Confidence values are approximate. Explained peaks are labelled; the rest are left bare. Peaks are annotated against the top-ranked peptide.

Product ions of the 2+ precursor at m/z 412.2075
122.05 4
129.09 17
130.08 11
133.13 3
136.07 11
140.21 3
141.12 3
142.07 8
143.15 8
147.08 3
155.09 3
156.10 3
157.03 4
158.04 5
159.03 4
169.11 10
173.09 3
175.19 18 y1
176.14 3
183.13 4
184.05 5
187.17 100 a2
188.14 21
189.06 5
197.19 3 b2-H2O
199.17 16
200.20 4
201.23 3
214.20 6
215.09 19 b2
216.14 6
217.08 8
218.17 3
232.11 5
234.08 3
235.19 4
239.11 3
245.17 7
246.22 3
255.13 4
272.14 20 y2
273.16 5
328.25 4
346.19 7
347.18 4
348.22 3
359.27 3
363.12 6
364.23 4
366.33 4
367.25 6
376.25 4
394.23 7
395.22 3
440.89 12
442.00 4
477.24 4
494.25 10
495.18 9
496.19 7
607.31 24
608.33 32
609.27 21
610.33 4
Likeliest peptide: TIS[Phospho]GIPR 90%
PTMs: phosphorylation on S3; Elemental formula: C32H59N10O13P; Error: +0.5 ppm; Intensity explained: 28%; Bond coverage: 3 of 6; Source protein: Actin remodeling regulator NHS (NHS, Q6T4R5); Species: Homo sapiens

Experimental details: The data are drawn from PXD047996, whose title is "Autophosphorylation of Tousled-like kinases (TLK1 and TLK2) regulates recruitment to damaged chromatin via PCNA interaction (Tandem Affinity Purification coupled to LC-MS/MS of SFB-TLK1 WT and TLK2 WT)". The sample was sourced from Homo sapiens. Experimental condition: strain: HEK293T; material: cell lysate, soluble fraction; genotype: overexpression of SFB-tagged TLK2 wild type; treatment: bait SFB-TLK2; time: 24 hours after transfection; medium: DMEM with 10% fetal bovine serum; extract: tandem affinity purification (streptavidin, S-protein). Instrument used: Orbitrap Fusion. Expect fragment mass errors of up to 0.5 m/z.